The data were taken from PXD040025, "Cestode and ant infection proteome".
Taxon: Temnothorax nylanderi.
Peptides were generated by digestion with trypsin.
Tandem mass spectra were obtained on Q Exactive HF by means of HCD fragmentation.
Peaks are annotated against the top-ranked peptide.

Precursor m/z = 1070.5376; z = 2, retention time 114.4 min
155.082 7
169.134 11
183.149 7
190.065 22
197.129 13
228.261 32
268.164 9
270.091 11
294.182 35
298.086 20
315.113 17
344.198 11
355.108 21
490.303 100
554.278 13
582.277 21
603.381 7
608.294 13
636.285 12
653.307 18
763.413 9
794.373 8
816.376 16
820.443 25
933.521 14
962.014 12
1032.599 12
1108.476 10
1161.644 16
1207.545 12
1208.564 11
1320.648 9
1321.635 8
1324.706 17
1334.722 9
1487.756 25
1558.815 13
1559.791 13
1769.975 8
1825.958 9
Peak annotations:
- 294.182: y2
- 490.303: y4
- 603.381: y5
- 763.413: y6
- 820.443: y7
- 933.521: y8
- 1032.599: y9
- 1161.644: y10
- 1324.706: y11
- 1487.756: y12
- 1558.815: y13
- 1825.958: y16
- 962.014: y17^2
- 315.113: b2
- 582.277: b5
- 653.307: b6
- 816.376: b7
- 1108.476: b9
- 1207.545: b10
- 1320.648: b11
- 190.065: a1
- 554.278: a5
- 155.082: internal PG
- 169.134: internal PV-CO
- 197.129: internal PV
- 268.164: internal GPL
- 344.198: internal PVF
Proposed sequence: [Carbamidomethyl]-C[Carbamidomethyl]PGPLAYYEVLGC[Carbamidomethyl]IPVFK, probability 0.90
PTMs: carbamidomethylation on the N-terminus, carbamidomethylation on C1 and carbamidomethylation on C13 | Monoisotopic mass: 2139.0533 Da | Measured neutral mass: 2139.061 Da | Residues whose order the peaks leave open: G3-L5, P15-V16, F17-K18